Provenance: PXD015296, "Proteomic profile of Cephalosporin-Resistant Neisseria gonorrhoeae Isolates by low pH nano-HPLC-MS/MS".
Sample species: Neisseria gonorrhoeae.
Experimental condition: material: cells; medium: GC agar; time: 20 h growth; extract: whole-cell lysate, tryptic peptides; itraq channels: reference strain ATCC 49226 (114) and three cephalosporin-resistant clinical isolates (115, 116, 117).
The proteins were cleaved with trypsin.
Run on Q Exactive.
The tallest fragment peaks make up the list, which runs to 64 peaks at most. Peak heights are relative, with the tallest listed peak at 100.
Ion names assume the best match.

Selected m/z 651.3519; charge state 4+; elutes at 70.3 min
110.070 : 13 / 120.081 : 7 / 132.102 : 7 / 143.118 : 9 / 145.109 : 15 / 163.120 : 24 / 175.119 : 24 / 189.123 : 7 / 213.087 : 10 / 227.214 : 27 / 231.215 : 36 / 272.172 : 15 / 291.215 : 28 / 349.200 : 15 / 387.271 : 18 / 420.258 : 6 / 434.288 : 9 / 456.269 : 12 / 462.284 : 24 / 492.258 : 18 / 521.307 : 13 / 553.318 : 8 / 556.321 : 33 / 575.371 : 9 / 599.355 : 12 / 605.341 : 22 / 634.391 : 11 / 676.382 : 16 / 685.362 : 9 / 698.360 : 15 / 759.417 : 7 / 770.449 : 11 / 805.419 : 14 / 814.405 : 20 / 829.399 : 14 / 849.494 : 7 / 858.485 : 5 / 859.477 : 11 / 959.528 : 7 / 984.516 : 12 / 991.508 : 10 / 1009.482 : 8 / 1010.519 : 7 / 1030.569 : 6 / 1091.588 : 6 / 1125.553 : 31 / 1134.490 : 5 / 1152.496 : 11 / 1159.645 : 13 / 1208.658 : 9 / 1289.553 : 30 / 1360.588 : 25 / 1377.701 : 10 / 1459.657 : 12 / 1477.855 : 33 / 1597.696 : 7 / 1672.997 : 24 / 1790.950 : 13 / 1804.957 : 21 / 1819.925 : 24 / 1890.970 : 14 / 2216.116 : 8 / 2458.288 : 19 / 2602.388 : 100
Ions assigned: 175.119 [y1]; 387.271 [y3]; 599.355 [y5]; 1208.658 [y11]; 1477.855 [y13]; 1804.957 [y16]; 1010.519 [b8]; 1125.553 [b9]; 1819.925 [b15]; 1890.970 [b16]; 2216.116 [b19]; 456.269 [b3-NH3]; 553.318 [b4-NH3]; 1377.701 [b11-NH3]; 2602.388 [p]; 145.109 [tag ion]
Hits: {"[+144.1021]-ATRPPMPDDLRPQAEALPDLVR": 0.90}
Modified residues: an iTRAQ 4-plex tag on the N-terminus
Calculated monoisotopic mass: 2601.3819 Da
Precursor error: -1.3 ppm
Neutral mass: 2601.378 Da
Order not shown by the fragments: A1-M6, P7-D8, L10-R11, P12-E15, P18-D19, L20-V21